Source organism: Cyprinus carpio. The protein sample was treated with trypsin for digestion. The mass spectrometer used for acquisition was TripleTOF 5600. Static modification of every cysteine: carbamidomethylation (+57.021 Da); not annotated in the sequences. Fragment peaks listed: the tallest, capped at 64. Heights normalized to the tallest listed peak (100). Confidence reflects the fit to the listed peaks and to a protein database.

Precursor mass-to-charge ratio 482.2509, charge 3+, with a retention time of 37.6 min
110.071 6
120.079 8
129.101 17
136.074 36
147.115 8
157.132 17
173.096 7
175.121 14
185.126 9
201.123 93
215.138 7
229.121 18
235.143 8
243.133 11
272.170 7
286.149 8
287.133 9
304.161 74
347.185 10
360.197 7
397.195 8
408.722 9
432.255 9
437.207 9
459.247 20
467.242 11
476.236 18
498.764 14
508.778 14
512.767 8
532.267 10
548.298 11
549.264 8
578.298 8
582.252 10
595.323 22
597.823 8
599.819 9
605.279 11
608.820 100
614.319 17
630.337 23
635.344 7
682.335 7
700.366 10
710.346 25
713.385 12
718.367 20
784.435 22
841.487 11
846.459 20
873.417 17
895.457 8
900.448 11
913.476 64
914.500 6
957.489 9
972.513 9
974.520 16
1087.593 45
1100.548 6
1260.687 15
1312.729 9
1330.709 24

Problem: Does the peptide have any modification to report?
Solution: No, none.

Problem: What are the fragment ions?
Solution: y1+ at 175.121, a2+ at 201.123, internal LE-CO at 215.138, b2+ at 229.121, internal LE at 243.133, y2-H2O+ at 286.149, y2-NH3+ at 287.133, y2+ at 304.161, y6++ at 408.722, y7++ at 459.247, y8++ at 508.778, y4+ at 532.267, y10-H2O++ at 599.819, y10++ at 608.820, b8-H2O+ at 895.457, y7-NH3+ at 900.448, b8+ at 913.476, y9+ at 1087.593

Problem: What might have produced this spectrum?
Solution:
  DLEAVTQRLDER: 99%

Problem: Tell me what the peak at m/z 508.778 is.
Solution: mz=508.778; ion=y8++; description=the last 8 residues (VTQRLDER), charge 2+

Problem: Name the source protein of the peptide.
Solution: Myosin-9 (LOC109079138, A0A8C2L8W7), residues 1444 to 1455; the same sequence is also encoded elsewhere (other genes: 38).

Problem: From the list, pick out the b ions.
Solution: b2 and b8.

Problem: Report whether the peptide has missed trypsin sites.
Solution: 1 found, after R8.